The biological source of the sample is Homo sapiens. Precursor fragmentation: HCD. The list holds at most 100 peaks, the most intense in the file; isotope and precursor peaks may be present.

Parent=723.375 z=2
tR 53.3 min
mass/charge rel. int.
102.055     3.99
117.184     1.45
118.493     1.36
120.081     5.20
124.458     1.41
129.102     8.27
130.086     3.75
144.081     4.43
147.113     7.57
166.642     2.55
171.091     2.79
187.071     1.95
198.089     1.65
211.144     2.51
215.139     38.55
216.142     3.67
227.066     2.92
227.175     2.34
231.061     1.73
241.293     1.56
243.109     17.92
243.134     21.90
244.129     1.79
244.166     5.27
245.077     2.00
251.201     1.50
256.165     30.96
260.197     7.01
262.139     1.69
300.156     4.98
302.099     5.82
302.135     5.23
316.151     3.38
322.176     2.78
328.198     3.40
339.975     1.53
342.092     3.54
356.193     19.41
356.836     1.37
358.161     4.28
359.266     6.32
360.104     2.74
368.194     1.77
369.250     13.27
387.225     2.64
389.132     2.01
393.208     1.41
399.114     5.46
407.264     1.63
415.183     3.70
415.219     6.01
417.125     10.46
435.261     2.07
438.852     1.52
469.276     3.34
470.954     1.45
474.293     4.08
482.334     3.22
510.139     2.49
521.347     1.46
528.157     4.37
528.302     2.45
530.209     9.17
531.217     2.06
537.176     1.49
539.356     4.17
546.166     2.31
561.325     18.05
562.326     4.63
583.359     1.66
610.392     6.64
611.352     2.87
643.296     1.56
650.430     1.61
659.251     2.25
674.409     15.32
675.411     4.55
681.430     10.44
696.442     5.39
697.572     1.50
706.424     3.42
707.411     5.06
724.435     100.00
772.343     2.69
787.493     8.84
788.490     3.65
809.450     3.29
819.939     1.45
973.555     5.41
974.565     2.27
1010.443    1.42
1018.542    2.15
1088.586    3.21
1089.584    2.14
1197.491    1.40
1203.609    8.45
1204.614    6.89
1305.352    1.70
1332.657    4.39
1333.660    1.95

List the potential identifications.
IEDDGEIISDVLK
Confidence in the match: 0.99

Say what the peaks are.
215.139 [a2]; 243.134 [b2]; 561.325 [y5]; 674.409 [y6]; 417.125 [internal-EDDG]; 530.209 [b5]; 787.493 [y7]; 1203.609 [y11]; 129.102 [y1-H2O]; 147.113 [y1]; 260.197 [y2]; 1204.614 [y11 13C]; 359.266 [y3]; 415.219 [internal-ISDV]; 302.099 [internal-DGE]; 973.555 [y9]; 302.135 [internal-SDV]; 300.156 [internal-GEI]; 562.326 [y5 13C]; 675.411 [y6 13C]; 1332.657 [y12]; 358.161 [b3]; 474.293 [y4]; 102.055 [imm. E]; 130.086 [y1-NH3]; 415.183 [internal-DGEI]; 216.142 [a2 13C]; 788.490 [y7 13C]; 342.092 [internal-EDD-H2O]; 316.151 [internal-ISD]; 1088.586 [y10]; 360.104 [internal-EDD]; 772.343 [b7]; 974.565 [y9 13C]; 659.251 [b6]; 1089.584 [y10 13C]; 531.217 [b5 13C]; 1333.660 [y12 13C]

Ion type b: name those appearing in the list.
b2, b3, b5, b6 and b7.

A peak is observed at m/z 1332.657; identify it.
Assignment for m/z 1332.657: y12, i.e. the last 12 residues (EDDGEIISDVLK), charge 1+.

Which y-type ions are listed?
y1, y2, y3, y4, y5, y6, y7, y9, y10, y11 and y12.

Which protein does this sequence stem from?
CD109 antigen (CD109, Q6YHK3), residues 536 to 548.